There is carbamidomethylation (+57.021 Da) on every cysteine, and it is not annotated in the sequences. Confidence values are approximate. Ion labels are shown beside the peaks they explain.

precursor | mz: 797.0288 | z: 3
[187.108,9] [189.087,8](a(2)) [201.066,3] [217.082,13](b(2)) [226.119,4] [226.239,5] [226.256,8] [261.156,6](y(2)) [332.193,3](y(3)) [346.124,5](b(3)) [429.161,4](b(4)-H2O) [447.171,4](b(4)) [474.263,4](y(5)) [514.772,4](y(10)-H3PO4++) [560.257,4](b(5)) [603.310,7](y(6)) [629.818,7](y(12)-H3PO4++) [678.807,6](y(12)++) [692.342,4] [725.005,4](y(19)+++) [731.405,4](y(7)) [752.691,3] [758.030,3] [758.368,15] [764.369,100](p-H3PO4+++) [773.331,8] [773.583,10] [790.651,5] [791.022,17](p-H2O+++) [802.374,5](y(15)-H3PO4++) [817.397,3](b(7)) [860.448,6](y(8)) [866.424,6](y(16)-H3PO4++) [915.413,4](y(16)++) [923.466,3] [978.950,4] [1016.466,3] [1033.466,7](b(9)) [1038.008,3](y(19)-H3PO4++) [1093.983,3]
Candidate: SEETLKETDTES[Phospho]VEKEAAANK
How sure: 0.90
Could also be: SEETLKETDT[Phospho]ESVEKEAAANK, 0.05
The peaks do not settle the modification site.
Modified residues: phosphorylation on S12; Calculated monoisotopic mass: 2388.0581 Da; Intensity explained: 72%; Bond coverage: 12 of 20; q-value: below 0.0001

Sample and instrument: The sample analysed here came from Arabidopsis thaliana. Recorded for this sample: strain: Col-0; genotype: wild type; material: shoot; treatment: abscisic acid (ABA); dose: 50 µM; time: 90 min; extract: phosphopeptide enrichment (HAMMOC). The peptides result from digestion with trypsin. The fragmentation method was HCD, and the measurements were made on Q Exactive.